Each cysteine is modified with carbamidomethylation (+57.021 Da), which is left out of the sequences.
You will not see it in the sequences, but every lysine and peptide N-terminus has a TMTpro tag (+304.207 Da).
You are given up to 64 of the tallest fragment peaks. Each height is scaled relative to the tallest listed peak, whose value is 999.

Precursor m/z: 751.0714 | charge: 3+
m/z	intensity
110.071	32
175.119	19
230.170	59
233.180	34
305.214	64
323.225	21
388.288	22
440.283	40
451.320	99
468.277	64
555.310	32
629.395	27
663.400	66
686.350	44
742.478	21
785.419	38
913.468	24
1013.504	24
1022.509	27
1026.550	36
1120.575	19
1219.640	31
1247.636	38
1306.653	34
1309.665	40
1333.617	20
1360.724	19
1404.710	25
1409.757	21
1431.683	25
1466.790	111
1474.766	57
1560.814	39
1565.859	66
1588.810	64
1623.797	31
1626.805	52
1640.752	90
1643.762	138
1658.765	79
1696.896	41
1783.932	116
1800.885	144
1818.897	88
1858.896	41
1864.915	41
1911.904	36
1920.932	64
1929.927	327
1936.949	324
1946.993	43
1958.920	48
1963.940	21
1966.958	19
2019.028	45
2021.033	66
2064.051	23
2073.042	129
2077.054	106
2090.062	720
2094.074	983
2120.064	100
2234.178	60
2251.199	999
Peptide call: unknown
Precursor neutral mass: 2250.192 Da

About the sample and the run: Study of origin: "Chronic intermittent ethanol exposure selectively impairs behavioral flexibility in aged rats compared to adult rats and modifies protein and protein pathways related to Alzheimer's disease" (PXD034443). Sample source (organism): Rattus norvegicus. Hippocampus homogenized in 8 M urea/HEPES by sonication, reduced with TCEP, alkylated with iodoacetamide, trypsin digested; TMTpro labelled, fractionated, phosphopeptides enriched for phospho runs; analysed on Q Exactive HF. Conditions of this sample: material: hippocampus; time: aged (70 weeks old at start); tmt mix: ethanol gavage and water gavage rats; fraction: 10. The peptides result from digestion with trypsin. Acquisition was done on Q Exactive HF.